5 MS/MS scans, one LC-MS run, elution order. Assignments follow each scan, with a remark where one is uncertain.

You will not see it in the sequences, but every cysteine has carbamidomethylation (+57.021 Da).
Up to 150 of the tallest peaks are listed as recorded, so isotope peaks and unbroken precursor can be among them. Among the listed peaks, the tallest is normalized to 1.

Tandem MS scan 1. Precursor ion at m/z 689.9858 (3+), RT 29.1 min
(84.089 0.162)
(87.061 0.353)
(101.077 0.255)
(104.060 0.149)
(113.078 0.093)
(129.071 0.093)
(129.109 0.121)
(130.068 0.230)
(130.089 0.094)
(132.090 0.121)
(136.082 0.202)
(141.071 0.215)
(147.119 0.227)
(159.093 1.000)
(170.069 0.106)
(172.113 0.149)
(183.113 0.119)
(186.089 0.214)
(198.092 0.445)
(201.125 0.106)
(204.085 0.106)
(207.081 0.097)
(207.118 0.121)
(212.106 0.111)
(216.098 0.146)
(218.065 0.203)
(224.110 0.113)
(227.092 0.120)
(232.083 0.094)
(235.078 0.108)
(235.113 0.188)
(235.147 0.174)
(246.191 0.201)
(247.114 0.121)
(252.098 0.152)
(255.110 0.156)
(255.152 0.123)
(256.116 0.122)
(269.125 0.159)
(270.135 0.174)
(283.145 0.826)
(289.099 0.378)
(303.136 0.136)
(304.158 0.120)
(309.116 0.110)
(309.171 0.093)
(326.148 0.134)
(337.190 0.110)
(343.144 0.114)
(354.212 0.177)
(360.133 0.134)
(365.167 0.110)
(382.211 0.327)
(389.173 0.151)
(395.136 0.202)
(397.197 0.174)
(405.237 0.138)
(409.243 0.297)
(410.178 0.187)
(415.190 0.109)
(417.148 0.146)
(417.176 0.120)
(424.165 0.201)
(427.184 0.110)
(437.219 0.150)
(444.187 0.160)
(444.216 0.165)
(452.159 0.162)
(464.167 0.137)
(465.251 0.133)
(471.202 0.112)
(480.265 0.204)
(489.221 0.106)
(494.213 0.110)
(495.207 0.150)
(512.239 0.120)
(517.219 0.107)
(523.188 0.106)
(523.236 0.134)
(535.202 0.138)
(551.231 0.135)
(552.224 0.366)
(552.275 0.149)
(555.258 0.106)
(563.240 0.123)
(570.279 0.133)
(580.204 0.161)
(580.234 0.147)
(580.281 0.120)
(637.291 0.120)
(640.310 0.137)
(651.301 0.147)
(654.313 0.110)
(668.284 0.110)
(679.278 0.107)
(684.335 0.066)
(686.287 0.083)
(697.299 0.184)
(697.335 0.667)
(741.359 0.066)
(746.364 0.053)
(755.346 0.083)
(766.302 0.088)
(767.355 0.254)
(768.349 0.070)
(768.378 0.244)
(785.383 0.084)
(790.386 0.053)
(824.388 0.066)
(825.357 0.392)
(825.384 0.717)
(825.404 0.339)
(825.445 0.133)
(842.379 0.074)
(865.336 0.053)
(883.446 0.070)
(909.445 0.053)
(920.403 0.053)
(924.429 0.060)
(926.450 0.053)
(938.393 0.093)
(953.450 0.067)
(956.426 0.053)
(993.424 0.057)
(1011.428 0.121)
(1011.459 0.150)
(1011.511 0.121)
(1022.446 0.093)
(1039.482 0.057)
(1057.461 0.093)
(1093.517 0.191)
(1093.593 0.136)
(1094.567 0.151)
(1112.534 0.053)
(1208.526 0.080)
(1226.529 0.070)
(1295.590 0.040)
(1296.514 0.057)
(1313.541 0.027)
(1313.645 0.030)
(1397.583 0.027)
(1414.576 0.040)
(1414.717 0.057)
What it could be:
#1 GTNPGQVTSNTWGAGCAYVK (confident)
Share of listed intensity explained: 35% | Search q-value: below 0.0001
Identified fragments:
130.09 y1-NH3
141.07 b2-H2O
159.09 imm. W
186.09 internal-GAG
246.19 y2
255.11 b3-H2O
269.13 internal-NPG
289.10 internal-AGC
360.13 internal-AGCA
382.21 internal-PGQV
395.14 internal-CAY
409.24 y3
410.18 b5-NH3
427.18 b5
452.16 internal-GCAY
480.27 y4
555.26 b6
570.28 internal-PGQVTS
637.29 b7-NH3
640.31 y5
654.31 b7
684.34 precursor-NH3+++
697.34 y6
755.35 b8
768.38 y7
824.39 b9-H2O
825.36 b9-NH3
825.38 y8
842.38 b9
938.39 b10-H2O
956.43 b10
1011.46 y9
1039.48 b11-H2O
1057.46 b11
1112.53 y10
1208.53 y11-H2O
1226.53 y11
1295.59 y12-H2O
1296.51 y12-NH3
1313.54 y12
1397.58 y13-NH3
1414.58 y13

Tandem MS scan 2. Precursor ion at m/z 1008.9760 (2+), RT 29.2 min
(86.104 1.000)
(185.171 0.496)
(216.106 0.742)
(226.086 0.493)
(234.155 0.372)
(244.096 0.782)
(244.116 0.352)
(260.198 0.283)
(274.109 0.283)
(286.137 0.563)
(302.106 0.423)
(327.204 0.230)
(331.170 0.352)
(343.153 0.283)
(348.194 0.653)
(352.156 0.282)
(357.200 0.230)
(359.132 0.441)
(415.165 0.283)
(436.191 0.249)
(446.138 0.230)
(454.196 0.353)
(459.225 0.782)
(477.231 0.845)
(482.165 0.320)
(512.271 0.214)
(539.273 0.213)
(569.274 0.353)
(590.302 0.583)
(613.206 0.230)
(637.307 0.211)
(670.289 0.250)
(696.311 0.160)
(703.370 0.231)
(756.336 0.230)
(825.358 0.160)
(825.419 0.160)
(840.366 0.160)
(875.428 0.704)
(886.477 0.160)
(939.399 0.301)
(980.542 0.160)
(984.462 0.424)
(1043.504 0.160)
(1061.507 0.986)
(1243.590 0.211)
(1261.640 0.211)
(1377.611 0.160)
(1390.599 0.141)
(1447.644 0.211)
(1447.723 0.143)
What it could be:
#1 IVNENGESIGEGDILENSK (possible)
#2 IVNENGESLGEGDILENSK (possible)
Identified fragments for the first candidate:
185.17 a2
226.09 internal-GEG-H2O
244.10 internal-GEG
286.14 internal-GDI
327.20 b3
331.17 y3-NH3
348.19 y3
459.23 y4-H2O
477.23 y4
590.30 y5
703.37 y6
756.34 b7
825.36 b8-H2O
875.43 y8
1043.50 y10-H2O
1061.51 y10
1243.59 y12-H2O
1261.64 y12
1447.72 y14

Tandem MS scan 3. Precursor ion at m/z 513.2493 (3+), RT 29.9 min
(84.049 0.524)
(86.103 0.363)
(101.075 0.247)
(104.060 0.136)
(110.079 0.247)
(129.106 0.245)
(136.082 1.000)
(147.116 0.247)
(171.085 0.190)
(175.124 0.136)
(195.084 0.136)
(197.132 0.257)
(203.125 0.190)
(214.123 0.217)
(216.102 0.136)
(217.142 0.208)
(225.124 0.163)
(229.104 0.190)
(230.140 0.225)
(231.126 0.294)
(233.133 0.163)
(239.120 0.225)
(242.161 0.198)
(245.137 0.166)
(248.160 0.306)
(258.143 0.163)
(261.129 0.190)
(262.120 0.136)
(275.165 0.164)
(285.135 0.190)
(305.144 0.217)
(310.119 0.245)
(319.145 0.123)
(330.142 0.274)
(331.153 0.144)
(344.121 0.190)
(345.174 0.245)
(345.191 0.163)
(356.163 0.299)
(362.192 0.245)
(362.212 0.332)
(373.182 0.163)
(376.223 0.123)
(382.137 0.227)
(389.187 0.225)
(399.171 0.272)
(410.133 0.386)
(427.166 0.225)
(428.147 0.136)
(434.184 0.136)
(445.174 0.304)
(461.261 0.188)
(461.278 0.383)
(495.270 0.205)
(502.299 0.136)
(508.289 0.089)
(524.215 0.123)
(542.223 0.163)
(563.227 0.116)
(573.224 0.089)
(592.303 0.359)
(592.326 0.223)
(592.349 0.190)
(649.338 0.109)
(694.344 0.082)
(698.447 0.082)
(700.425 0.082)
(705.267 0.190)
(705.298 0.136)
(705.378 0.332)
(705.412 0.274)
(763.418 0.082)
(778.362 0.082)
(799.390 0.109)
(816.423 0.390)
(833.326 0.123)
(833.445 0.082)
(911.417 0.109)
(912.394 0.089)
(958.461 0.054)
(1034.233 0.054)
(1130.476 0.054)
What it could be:
#1 TGGNDPYQLMVNTK (confident)
Share of listed intensity explained: 33% | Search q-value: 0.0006 | Protein: Flagellar hook-associated protein 2 (fliD, P96786) | Position in protein: 172-185 | Taxon: Helicobacter pylori
Identified fragments:
101.08 imm. Q
129.11 y1-H2O
147.12 y1
216.10 b3
231.13 y2-NH3
248.16 y2
330.14 b4
344.12 internal-GGND
345.17 y3-NH3
362.21 y3
389.19 internal-PYQ
427.17 b5-H2O
428.15 b5-NH3
445.17 b5
461.28 y4
524.22 b6-H2O
542.22 b6
592.30 y5
705.30 b7
705.41 y6
816.42 y7-NH3
833.33 b8
833.45 y7

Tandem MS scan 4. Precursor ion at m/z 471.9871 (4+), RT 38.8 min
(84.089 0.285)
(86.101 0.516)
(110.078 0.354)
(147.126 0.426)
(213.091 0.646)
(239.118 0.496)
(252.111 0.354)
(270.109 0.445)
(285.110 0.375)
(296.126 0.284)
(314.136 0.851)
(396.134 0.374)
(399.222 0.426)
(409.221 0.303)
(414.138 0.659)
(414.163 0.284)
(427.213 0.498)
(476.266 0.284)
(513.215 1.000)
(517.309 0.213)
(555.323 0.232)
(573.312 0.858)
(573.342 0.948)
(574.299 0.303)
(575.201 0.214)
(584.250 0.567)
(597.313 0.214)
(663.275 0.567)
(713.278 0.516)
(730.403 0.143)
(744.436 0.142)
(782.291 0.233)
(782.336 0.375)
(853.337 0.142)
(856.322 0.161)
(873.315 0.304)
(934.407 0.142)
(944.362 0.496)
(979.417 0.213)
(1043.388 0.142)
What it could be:
#1 HEM[+15.9949]VAECAVVGIPDTIK (confident)
Share of listed intensity explained: 49% | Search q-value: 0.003
Identified fragments:
239.12 a2
296.13 internal-PDT-H2O
314.14 internal-PDT
396.13 b3-H2O
414.14 b3
427.21 internal-IPDT
476.27 y4
513.22 b4
555.32 y5-H2O
573.31 y5
584.25 b5
713.28 b6
873.32 b7
944.36 b8
979.42 b9-CH4SO
1043.39 b9

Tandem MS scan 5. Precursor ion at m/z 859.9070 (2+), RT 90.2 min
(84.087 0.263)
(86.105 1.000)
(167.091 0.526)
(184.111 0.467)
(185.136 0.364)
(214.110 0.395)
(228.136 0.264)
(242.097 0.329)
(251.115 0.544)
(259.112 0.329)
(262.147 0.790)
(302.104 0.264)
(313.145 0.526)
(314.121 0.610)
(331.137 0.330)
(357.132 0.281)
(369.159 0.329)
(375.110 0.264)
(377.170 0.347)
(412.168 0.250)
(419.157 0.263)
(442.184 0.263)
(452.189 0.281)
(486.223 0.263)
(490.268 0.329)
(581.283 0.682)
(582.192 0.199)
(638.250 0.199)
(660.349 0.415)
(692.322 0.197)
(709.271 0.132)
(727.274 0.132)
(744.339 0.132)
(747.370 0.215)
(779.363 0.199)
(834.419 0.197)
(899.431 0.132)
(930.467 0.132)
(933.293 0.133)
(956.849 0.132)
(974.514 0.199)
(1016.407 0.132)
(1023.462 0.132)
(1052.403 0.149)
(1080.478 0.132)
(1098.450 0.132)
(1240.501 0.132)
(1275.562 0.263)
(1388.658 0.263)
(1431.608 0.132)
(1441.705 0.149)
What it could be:
#1 QMAIDADLNSGLIDDK (confident)
Share of listed intensity explained: 34% | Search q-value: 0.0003 | Protein: Flagellar biosynthesis protein FlhA (flhA, O06758) | Position in protein: 168-183 | Taxon: Helicobacter pylori
Identified fragments:
242.10 b2-H2O
262.15 y2
313.15 b3-H2O
314.12 b3-NH3
331.14 b3
377.17 y3
490.27 y4
660.35 y6
727.27 b7-H2O
747.37 y7
974.51 y9
1098.45 b11-H2O
1275.56 y12
1388.66 y13
1441.71 y14-H2O

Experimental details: Sample conditions: organism: Helicobacter pylori. Protein cleavage by trypsin.